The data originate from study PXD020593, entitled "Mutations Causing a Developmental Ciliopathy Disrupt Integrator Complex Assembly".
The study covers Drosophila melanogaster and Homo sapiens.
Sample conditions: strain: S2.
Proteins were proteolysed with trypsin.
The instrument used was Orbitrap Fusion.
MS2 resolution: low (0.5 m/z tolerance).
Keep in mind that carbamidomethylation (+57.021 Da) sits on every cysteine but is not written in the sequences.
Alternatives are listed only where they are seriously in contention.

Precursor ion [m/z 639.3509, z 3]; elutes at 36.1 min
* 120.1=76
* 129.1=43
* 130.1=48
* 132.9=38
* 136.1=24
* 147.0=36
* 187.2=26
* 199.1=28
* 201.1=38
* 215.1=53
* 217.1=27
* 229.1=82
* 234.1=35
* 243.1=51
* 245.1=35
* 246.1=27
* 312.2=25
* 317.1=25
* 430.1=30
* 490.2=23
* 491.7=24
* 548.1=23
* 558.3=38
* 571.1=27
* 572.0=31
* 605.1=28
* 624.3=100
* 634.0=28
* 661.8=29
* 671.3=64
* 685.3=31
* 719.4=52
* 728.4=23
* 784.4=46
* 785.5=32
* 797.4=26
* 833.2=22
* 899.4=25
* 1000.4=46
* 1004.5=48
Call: ELIESIACTDLLQLAVK
Estimated confidence: confident
Modified residues: only the fixed ones
Elemental formula: C84H146N20O28S
Mass error: -1.4 ppm
Share of listed intensity explained: 33%
Bonds covered: 10 of 16
Taxon: Drosophila melanogaster
Observed mass: 1915.031 Da
Residues whose order the peaks leave open: E1-L2, I3-I6, A7-C8, A15-V16
Matched peaks:
- 671.3: y6
- 215.1: a2
- 243.1: b2
- 784.4: y7
- 1000.4: y9
- 558.3: y5
- 147.0: y1
- 685.3: b6
- 430.1: y4
- 899.4: y8
- 317.1: y3
- 491.7: y9-H2O++
- 728.4: a7